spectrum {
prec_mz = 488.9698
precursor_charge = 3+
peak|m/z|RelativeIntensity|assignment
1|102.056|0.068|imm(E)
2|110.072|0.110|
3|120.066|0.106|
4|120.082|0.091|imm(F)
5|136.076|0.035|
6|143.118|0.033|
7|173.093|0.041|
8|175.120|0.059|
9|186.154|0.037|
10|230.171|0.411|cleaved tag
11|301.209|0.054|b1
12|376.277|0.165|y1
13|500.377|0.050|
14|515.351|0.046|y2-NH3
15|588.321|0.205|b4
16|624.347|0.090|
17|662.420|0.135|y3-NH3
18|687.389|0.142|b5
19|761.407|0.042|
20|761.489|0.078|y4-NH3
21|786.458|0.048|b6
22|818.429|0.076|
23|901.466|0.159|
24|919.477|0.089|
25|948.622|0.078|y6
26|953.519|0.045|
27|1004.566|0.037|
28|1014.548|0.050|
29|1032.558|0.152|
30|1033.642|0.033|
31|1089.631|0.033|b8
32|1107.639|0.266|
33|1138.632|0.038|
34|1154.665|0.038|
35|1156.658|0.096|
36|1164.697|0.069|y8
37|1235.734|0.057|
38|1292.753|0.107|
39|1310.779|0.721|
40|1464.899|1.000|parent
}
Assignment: [TMT6plex]-ASEAVVFRK[TMT6plex] [99%]
Elemental formula: C61[13C]8H115N15[15N]2O17
Mass error: +0.7 ppm
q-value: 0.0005
Taxon: Cupriavidus necator
Order not shown by the fragments: S2-E3, F7-R8

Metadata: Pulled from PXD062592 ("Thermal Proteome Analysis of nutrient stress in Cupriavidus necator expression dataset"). The sample was sourced from Cupriavidus necator H16. The sample: strain: H16; material: cells. The protease here was trypsin. Spectra were acquired on Q Exactive. Where isotope peaks gave a fragment's charge, it was converted to its singly charged m/z.